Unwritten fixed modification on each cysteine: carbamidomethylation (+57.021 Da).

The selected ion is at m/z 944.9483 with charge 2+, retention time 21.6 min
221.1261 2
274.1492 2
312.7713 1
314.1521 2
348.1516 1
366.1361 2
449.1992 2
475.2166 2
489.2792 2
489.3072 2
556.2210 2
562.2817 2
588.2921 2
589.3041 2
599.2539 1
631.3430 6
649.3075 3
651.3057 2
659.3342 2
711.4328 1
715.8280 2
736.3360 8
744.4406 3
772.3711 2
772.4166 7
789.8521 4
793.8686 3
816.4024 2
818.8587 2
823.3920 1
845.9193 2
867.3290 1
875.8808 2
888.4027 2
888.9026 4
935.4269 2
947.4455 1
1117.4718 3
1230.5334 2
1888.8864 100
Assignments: y(4) = 489.2792 | y(5) = 649.3075 | y(6) = 736.3360 | y(9) = 1117.4718 | y(10) = 1230.5334 | y(11)++ = 651.3057 | y(12)++ = 715.8280 | y(15)++ = 888.4027 | b(5) = 588.2921 | b(6) = 659.3342 | b(7) = 772.4166 | a(6) = 631.3430 | p = 1888.8864 | y(15)++ M+1 = 888.9026
Ranking:
1) LPTFEAISYMSCSNLR: 0.99
Modifications: only the fixed ones
Theoretical neutral mass: 1887.8859 Da
Mass error: -2.0 ppm
Backbone bonds with an ion: 8 of 15
Protein's organism: Saccharomyces cerevisiae
Measured neutral mass: 1887.882 Da

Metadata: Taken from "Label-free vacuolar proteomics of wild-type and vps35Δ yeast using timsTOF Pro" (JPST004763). Organism of origin: Saccharomyces cerevisiae. Sample details: strain: BY4741; material: isolated vacuoles; genotype: vps35 deletion; time: stationary phase. Protein digestion was performed with trypsin. Note that the instrument was timsTOF Pro.